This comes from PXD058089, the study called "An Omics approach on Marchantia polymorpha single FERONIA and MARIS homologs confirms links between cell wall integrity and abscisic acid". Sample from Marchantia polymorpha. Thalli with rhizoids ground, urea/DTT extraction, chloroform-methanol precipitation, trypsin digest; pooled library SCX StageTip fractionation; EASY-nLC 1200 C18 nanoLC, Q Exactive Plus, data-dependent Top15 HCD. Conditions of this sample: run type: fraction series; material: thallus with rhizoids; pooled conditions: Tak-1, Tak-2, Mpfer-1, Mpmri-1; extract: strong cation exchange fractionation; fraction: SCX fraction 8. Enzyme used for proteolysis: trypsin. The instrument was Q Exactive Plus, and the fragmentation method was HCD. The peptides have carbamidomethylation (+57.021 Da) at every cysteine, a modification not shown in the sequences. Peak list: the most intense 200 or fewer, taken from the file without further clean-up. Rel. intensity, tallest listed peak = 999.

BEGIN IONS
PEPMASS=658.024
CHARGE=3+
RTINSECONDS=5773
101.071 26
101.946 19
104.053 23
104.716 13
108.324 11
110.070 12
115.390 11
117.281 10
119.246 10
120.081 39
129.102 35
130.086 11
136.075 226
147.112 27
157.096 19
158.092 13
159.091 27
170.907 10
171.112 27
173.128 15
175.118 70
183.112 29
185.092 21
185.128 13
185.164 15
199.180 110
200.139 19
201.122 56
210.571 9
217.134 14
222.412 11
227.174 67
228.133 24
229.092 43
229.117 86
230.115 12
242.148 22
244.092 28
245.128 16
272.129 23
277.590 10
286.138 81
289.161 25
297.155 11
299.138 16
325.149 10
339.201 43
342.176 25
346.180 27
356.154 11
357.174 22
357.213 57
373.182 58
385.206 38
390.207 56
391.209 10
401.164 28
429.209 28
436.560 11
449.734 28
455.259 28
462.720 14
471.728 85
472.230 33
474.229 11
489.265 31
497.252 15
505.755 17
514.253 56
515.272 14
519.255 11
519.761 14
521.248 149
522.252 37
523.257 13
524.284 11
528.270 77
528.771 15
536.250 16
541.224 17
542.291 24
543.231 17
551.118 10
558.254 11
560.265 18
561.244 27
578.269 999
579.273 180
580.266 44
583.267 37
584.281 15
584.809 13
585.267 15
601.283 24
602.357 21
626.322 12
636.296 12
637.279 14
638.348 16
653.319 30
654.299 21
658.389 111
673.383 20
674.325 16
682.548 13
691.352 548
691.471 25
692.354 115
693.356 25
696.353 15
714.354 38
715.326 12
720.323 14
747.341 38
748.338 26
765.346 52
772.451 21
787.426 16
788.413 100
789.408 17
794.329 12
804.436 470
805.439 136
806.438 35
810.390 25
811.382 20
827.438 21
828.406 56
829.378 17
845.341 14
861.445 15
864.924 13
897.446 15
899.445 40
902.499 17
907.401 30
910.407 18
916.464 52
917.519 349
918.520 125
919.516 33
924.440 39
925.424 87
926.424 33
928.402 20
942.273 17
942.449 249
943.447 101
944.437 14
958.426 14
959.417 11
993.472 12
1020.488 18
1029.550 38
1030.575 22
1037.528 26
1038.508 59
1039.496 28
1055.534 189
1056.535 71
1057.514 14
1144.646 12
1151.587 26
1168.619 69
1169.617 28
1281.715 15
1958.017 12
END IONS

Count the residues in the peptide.
The peptide is 18 residues long.

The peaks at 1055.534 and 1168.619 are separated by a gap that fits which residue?
Delta = 113.085; match: leucine or isoleucine (L/I) (residue mass 113.084).

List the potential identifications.
IDGVESLNNILLIGMTNR
Estimated probability: 0.99
Lower-ranked matches: none

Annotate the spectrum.
mz,ion
175.118,y1
289.161,y2
390.207,y3
521.248,y4
578.269,y5
691.352,y6
346.180,y6++
804.436,y7
917.519,y8
1144.646,y10
229.117,b2
286.138,b3
385.206,b4
514.253,b5
601.283,b6
828.406,b8
942.449,b9
1055.534,b10
1168.619,b11
158.092,y1-NH3
373.182,y3-NH3
561.244,y5-NH3
674.325,y6-NH3
583.267,b6-H2O
696.353,b7-H2O
810.390,b8-H2O
811.382,b8-NH3
924.440,b9-H2O
925.424,b9-NH3
1037.528,b10-H2O
1038.508,b10-NH3
1151.587,b11-NH3
201.122,a2
357.213,a4
129.102,internal GV-CO
157.096,internal GV
171.112,internal IG
199.180,internal IL-CO
200.139,internal LN-CO
227.174,internal IL
228.133,internal LN
229.092,internal NN
342.176,internal LNN
401.164,internal DGVE
429.209,internal SLNN
455.259,internal LNNI
104.053,imm(M)
391.209,y3 isotope
522.252,y4 isotope
523.257,y4 2nd isotope
579.273,y5 isotope
692.354,y6 isotope
693.356,y6 2nd isotope
805.439,y7 isotope
806.438,y7 2nd isotope
918.520,y8 isotope
919.516,y8 2nd isotope
926.424,b9-NH3 isotope
943.447,b9 isotope
1056.535,b10 isotope
1169.617,b11 isotope

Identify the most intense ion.
m/z 578.269 is assigned as y5, that is, the last 5 residues (GMTNR), charge 1+.

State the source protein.
Vesicle-fusing ATPase (Mp_6g00330, A0AAF6BM07), residues 385 to 402 (not unique: other genes encoding it, 1).

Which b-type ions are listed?
b2, b3, b4, b5, b6, b8, b9, b10 and b11.

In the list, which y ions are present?
y1, y2, y3, y4, y5, y6, y7, y8 and y10.